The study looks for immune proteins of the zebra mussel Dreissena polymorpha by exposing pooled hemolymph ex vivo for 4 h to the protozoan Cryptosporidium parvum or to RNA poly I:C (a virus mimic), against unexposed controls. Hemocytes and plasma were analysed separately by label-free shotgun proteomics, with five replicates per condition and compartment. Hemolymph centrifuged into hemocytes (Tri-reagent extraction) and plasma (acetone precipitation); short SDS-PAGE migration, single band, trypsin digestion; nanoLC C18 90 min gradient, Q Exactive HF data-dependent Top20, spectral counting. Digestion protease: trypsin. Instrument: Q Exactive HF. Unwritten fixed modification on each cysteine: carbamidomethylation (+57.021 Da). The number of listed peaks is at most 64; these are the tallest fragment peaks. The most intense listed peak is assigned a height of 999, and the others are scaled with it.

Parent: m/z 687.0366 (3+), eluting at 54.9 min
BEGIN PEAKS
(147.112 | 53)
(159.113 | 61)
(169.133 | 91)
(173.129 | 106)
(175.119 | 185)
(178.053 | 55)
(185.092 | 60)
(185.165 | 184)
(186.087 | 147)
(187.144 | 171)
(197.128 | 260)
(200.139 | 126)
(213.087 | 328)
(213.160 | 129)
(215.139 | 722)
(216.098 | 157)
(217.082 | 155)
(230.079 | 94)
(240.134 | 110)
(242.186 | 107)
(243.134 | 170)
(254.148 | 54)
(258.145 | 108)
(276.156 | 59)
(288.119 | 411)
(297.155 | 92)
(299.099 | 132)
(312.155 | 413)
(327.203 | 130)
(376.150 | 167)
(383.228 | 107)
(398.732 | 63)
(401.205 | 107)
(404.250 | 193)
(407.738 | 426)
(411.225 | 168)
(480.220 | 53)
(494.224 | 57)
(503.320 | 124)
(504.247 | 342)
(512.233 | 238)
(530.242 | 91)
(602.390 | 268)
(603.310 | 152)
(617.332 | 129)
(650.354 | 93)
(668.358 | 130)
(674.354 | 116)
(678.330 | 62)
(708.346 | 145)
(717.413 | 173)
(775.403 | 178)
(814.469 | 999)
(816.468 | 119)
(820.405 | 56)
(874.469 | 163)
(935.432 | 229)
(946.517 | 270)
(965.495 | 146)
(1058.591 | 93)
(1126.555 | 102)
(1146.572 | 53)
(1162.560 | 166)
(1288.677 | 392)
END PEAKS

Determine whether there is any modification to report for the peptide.
The answer is no.

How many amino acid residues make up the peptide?
Residue count: 18.

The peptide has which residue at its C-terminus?
K = lysine.

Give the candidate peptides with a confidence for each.
ELSEAIKPDYVPDVVKEK
Assignment confidence: confident, 99%

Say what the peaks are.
[(147.11, "y1"), (169.13, "VP-CO internal"), (185.09, "PD-CO internal"), (197.13, "VP internal"), (213.09, "PD internal"), (215.14, "a2"), (217.08, "SE internal"), (242.19, "IK internal"), (243.13, "b2"), (258.15, "y2-H2O"), (276.16, "y2"), (288.12, "SEA internal"), (312.16, "b3-H2O"), (376.15, "PDY internal"), (398.73, "y7-H2O++"), (401.21, "LSEA internal"), (404.25, "y3"), (407.74, "y7++"), (411.23, "VPDV internal"), (503.32, "y4"), (504.25, "KPDY internal"), (512.23, "b5-H2O"), (530.24, "b5"), (602.39, "y5"), (668.36, "PDVVKE internal"), (717.41, "y6"), (814.47, "y7"), (965.50, "b9-H2O"), (1058.59, "y9-H2O"), (1146.57, "b10"), (1288.68, "y11")]

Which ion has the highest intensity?
m/z 814.469 is assigned as y7, that is, the last 7 residues (PDVVKEK), charge 1+.

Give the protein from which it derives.
Beta-ureidopropionase (DPMN_001585, A0A9D4RQZ1), residues 367 to 384.

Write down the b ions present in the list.
b2, b5 and b10.

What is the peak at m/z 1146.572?
The ion at m/z 1146.572 is b10, corresponding to the first 10 residues (ELSEAIKPDY), charge 1+.